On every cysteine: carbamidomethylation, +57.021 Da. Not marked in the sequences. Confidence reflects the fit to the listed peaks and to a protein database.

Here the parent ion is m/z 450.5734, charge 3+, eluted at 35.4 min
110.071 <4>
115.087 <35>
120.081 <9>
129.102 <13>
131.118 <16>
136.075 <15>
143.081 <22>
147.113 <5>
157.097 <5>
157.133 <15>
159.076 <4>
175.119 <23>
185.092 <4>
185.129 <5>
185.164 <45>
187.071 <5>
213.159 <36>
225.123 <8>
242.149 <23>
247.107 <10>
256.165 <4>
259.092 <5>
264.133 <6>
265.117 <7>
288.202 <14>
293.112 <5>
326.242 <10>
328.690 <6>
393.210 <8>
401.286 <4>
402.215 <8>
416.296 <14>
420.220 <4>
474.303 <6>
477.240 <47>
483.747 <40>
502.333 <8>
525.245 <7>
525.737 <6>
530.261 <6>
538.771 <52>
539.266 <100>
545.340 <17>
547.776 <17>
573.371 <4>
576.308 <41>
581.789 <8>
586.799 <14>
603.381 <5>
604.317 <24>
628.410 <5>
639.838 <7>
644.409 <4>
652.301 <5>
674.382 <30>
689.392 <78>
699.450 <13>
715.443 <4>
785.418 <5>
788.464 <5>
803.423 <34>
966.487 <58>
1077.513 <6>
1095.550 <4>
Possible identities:
1) AALQYEEEKIR 99%
Theoretical neutral mass: 1348.6987 Da
Precursor mass error: -0.2 ppm
Intensity explained: 57%
Cleavages seen: 10 of 10
From protein: DISP complex protein LRCH3 (LRCH3, Q96II8)
Location: 486-496
Species: Homo sapiens
Measured neutral mass: 1348.698 Da
Order not shown by the fragments: none
Annotated peaks:
a2 115.087
imm. Y 136.075
b2 143.081
int AL-28 157.133
y1 175.119
int AL 185.129
int LQ 242.149
b3 256.165
int EE 259.092
int YE-28 265.117
y2 288.202
int YE 293.112
y5-18^2 328.690
y6-18^2 393.210
y6^2 402.215
y3 416.296
y7^2 483.747
b5-17 530.261
y8-18^2 538.771
y8-17^2 539.266
y4 545.340
y8^2 547.776
y9^2 604.317
y10^2 639.838
y5 674.382
y6-18 785.418
y6 803.423
y7 966.487
y8-17 1077.513

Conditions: Sample source (organism): Homo sapiens. Fragmented by HCD.